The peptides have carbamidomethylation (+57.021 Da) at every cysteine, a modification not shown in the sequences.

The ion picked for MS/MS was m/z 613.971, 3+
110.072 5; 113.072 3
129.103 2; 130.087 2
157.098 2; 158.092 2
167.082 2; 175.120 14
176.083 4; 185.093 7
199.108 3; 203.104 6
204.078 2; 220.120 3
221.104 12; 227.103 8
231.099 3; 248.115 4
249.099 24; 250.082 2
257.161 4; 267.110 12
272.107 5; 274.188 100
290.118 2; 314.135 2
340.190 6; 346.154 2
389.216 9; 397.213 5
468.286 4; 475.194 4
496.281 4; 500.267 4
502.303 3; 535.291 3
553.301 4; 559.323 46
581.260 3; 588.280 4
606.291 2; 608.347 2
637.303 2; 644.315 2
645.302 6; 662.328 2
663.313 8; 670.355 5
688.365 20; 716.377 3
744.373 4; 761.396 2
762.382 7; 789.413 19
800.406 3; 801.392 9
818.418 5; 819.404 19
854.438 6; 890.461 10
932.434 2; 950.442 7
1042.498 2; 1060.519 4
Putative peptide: Q(deam)HPELGVGMTTEGIDVR
Estimated probability: 0.99
Modifications: deamidation on Q1
Monoisotopic mass: 1838.8833 Da
Share of listed intensity explained: 84%
Cleavages seen: 13 of 16
Source protein: Intraflagellar transport protein 70B (IFT70B, Q8N4P2)
Residues: 221-237
Precursor neutral mass: 1838.891 Da
Order not shown by the fragments: Q1-H2, P3-L5
Peak identities:
110.072 5 [imm(H)]; 113.072 3 [none]
129.103 2 [int(GV-CO)]; 130.087 2 [none]
157.098 2 [int(GV)]; 158.092 2 [y1-NH3]
167.082 2 [none]; 175.120 14 [y1]
176.083 4 [none]; 185.093 7 [int(TT-H2O)]
199.108 3 [int(PE-CO)]; 203.104 6 [int(TT)]
204.078 2 [none]; 220.120 3 [none]
221.104 12 [none]; 227.103 8 [int(PE)]
231.099 3 [int(TE)]; 248.115 4 [none]
249.099 24 [b2-H2O]; 250.082 2 [b2-NH3]
257.161 4 [y2-NH3]; 267.110 12 [b2]
272.107 5 [int(GMT-H2O)]; 274.188 100 [y2]
290.118 2 [int(GMT)]; 314.135 2 [none]
340.190 6 [int(PEL)]; 346.154 2 [b3-H2O]
389.216 9 [y3]; 397.213 5 [int(PELG)]
468.286 4 [none]; 475.194 4 [b4-H2O]
496.281 4 [int(PELGV)]; 500.267 4 [none]
502.303 3 [y4]; 535.291 3 [none]
553.301 4 [int(PELGVG)]; 559.323 46 [y5]
581.260 3 [none]; 588.280 4 [b5-H2O]
606.291 2 [b5]; 608.347 2 [none]
637.303 2 [none]; 644.315 2 [none]
645.302 6 [b6-H2O]; 662.328 2 [none]
663.313 8 [b6]; 670.355 5 [y6-H2O]
688.365 20 [y6]; 716.377 3 [none]
744.373 4 [b7-H2O]; 761.396 2 [none]
762.382 7 [b7]; 789.413 19 [y7]
800.406 3 [none]; 801.392 9 [b8-H2O]
818.418 5 [none]; 819.404 19 [b8]
854.438 6 [none]; 890.461 10 [y8]
932.434 2 [b9-H2O]; 950.442 7 [b9]
1042.498 2 [none]; 1060.519 4 [y10-H2O]

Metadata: The sample was sourced from Homo sapiens. Digestion: trypsin. Ion dissociation was performed by HCD.